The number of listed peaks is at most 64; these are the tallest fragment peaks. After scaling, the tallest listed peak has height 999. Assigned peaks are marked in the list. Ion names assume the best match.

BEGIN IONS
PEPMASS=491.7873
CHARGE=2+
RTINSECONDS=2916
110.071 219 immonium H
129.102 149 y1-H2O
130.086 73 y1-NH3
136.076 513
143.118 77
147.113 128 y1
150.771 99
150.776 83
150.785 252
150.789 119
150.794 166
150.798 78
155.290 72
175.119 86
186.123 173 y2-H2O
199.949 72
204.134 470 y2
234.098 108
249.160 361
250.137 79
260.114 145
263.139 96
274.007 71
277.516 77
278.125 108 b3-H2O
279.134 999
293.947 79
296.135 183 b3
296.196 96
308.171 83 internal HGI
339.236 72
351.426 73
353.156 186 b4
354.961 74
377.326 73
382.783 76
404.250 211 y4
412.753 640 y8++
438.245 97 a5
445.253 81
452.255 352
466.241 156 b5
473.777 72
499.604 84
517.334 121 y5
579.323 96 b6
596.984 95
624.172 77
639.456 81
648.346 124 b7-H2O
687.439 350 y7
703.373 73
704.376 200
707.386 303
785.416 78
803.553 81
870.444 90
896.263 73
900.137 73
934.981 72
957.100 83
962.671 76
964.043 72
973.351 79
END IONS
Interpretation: GTHGIISIGK
How sure: 99%
Could also be: -
Mods: none; Precursor error: -0.7 ppm; Bonds covered: 7 of 9; Residues whose order the peaks leave open: G1-T2, S7-I8

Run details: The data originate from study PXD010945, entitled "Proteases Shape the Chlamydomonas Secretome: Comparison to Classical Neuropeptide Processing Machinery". The sample was obtained from Chlamydomonas reinhardtii. Recorded for this sample: material: soluble secretome of mating gametes; extract: SDS-PAGE gel slice, tryptic digest. Proteolysis was carried out with trypsin. The instrument was Orbitrap Fusion.